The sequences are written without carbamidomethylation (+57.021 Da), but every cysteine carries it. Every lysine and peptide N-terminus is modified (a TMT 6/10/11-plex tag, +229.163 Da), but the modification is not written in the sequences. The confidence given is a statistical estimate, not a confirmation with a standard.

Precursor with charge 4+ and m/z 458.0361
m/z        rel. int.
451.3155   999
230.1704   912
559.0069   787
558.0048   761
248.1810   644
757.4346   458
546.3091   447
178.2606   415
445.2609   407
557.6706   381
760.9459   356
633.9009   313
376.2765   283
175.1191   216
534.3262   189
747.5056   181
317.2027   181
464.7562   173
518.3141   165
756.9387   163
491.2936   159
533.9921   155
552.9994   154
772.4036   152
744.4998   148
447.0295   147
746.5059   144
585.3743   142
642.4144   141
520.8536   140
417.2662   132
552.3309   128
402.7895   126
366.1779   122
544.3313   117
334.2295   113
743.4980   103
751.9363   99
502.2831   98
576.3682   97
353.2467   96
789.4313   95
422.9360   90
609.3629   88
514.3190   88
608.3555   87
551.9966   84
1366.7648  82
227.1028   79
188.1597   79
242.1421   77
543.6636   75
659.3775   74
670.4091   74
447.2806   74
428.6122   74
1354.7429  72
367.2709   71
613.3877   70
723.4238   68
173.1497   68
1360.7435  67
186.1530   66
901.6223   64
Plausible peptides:
1) SQTPERPAKK, almost certain
Formula: C72[13C]12H144N19[15N]3O22
Calculated monoisotopic mass: 1828.1139 Da
Matched intensity: 39%
Backbone bonds with an ion: 8 of 9
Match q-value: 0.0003
Residues whose order the peaks leave open: P4-E5
Marked peaks: 451.3155 [y4++] | 230.1704 [intact tag] | 546.3091 [b3] | 445.2609 [b2] | 633.9009 [y7-NH3++] | 376.2765 [y1] | 317.2027 [b1] | 464.7562 [b6++] | 518.3141 [a3] | 772.4036 [b5] | 585.3743 [y6-NH3++] | 642.4144 [y7++] | 520.8536 [y5-NH3++] | 417.2662 [a2] | 402.7895 [y3++] | 353.2467 [y5+++] | 428.6122 [y7+++] | 367.2709 [y2++] | 901.6223 [y4]

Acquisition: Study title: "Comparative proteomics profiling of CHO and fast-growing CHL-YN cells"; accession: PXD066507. The specimen is from Cricetulus griseus. Recorded for this sample: tmt channels: CHO-K1-IgG cells, CHL-YN-IgG cells, lung tissue (triplicates); fraction: 12. Digestion: trypsin. MS2 spectra: HCD, acquired on Orbitrap Fusion Lumos.